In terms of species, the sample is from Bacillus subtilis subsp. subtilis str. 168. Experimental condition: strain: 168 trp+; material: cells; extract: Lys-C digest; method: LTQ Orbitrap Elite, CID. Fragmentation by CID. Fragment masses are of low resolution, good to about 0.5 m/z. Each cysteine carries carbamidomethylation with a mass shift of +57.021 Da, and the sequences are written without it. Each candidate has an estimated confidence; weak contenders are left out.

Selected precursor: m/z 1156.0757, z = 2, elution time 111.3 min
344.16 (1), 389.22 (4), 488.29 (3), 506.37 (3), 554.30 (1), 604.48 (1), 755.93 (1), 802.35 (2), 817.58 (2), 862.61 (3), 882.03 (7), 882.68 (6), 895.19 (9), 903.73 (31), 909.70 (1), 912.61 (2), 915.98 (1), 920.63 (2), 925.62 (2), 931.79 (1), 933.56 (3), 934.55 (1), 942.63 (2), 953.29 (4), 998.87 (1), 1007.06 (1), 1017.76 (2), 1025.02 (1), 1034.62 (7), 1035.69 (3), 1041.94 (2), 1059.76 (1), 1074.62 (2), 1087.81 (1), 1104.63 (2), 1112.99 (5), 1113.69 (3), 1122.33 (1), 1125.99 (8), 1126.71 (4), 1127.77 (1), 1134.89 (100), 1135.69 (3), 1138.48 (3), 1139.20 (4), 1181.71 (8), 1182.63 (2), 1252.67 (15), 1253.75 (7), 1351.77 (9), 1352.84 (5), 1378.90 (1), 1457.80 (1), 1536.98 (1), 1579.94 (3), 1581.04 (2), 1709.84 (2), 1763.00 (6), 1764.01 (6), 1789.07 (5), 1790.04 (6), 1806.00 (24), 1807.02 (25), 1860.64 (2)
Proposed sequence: YGVSVPEGK(+43.01)VAFTAEEAVESAK
Confidence: 85%
Alternatives: other, 15%
Formula: C102H159N25O36 | Precursor mass error: -0.5 ppm | Explained intensity: 46% | Bonds covered: 10 of 21 | Source protein: Succinate--CoA ligase [ADP-forming] subunit beta (sucC, P80886) | Protein positions: 15-36 | Neutral mass: 2310.137 Da
Fragment ions: 903.73 -> y17++; 1807.02 -> y17 iso1; 1806.00 -> y17; 1252.67 -> y12; 1351.77 -> y13; 1181.71 -> y11; 1034.62 -> y10; 1253.75 -> y12 iso1; 1790.04 -> y17-NH3 iso1; 1352.84 -> y13 iso1; 1789.07 -> y17-NH3; 953.29 -> y18++; 389.22 -> b4-H2O; 933.56 -> y9; 862.61 -> y8; 488.29 -> b5-H2O; 506.37 -> b5; 1579.94 -> y15; 1113.69 -> b11-NH3; 1035.69 -> y10 iso1; 1581.04 -> y15 iso1; 1182.63 -> y11 iso1; 934.55 -> y9 iso1; 604.48 -> y6